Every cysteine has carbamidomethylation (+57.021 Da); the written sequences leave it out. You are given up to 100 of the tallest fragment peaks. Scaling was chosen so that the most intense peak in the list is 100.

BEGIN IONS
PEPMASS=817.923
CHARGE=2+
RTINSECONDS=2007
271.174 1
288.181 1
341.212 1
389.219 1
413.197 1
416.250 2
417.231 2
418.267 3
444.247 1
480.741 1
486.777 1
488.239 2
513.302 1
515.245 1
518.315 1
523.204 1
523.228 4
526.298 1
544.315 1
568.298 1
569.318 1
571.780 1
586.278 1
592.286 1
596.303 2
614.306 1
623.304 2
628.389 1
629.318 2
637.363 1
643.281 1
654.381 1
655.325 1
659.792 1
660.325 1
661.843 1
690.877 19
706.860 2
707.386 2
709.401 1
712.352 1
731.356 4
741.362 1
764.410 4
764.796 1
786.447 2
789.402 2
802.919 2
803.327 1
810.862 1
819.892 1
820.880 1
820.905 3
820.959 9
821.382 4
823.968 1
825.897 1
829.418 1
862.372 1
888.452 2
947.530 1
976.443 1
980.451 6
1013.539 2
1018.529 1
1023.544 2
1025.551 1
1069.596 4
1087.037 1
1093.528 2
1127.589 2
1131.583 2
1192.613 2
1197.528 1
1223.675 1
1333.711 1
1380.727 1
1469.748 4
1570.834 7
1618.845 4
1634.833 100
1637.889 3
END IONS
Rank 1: KSDIDEVILVGGM(+15.99)SR (highly likely)
Modifications: oxidation on M13 | Elemental formula: C68H119N19O25S | Theoretical neutral mass: 1633.8345 Da | Cleavages seen: 4 of 14 | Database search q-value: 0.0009 | Protein: Chaperone protein DnaK (dnaK, P20442) | Organism: Caulobacter vibrioides | Residues the ladder does not order: K1-I4, D5-E6, V7-L9, G11-R15
Assigned peaks: 416.250 a(4); 444.247 b(4); 523.228 y(5); 596.303 y(11)++; 947.530 y(9); 1013.539 b(9); 1634.833 p

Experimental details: Organism: Caulobacter vibrioides NA1000. Conditions of this sample: strain: NA1000; medium: PYE. The enzyme used for digestion was trypsin. The mass spectrometer was timsTOF Pro.